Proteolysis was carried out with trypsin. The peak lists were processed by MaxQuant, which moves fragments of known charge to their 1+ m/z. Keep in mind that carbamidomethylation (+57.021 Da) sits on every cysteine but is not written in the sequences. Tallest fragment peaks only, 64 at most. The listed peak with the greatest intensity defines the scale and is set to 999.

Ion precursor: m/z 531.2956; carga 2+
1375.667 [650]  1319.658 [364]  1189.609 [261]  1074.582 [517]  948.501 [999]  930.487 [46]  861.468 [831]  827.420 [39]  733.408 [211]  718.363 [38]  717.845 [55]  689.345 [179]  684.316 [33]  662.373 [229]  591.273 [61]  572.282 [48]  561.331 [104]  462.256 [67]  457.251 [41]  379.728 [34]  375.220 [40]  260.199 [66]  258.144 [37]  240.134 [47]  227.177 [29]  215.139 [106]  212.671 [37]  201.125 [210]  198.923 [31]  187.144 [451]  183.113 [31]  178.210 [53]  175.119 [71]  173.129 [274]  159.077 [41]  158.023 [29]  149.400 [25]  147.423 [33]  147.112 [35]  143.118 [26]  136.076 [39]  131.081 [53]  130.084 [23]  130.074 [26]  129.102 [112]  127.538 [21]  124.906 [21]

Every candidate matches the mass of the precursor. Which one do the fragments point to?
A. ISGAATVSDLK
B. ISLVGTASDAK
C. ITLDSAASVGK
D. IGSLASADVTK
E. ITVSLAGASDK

Selected: A, ISGAATVSDLK. Count of matched b and y ions: 11 for A, 4 for B, 3 for C, 4 for D and 3 for E.

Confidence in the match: 99%
What each peak is:
- y1-H2O, 129.10
- y1-NH3, 130.08
- y1, 147.11
- a2, 173.13
- b2-H2O, 183.11
- b2, 201.13
- b3-H2O, 240.13
- b3, 258.14
- y2, 260.20
- y3, 375.22
- y4, 462.26
- y5, 561.33
- y6, 662.37
- y7, 733.41
- y9, 861.47
- y10-H2O, 930.49
- y10, 948.50